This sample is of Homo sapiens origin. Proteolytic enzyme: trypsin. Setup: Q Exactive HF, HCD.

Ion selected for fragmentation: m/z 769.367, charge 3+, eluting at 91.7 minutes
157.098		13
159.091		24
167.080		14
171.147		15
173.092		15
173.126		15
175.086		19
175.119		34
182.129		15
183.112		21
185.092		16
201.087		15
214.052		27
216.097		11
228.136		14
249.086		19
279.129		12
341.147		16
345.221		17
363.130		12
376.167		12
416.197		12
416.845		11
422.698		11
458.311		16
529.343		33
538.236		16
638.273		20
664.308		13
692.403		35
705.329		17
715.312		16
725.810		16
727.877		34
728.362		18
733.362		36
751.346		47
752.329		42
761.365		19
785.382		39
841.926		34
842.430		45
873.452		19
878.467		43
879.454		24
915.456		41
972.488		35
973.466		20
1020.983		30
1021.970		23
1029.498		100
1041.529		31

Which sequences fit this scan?
TM(+15.99)NNFLDREQYGQ(+0.98)YALAVR
P(correct): 95%

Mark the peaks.
y1	175.119
b2-CH4SO	185.092
b2	249.086
y3	345.221
b3	363.130
y5	529.343
y6	692.403
y13++	785.382
y14++	841.926
y14++ 13C	842.430
y8	878.467
y15++	915.456
y17-NH3++	1020.983
y17++	1029.498
y9	1041.529

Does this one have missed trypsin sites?
Yes, 1; the enzyme did not cut after R8.

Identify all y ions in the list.
y1, y3, y5, y6, y8, y9, y13, y14, y15 and y17.

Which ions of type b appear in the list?
b2 and b3.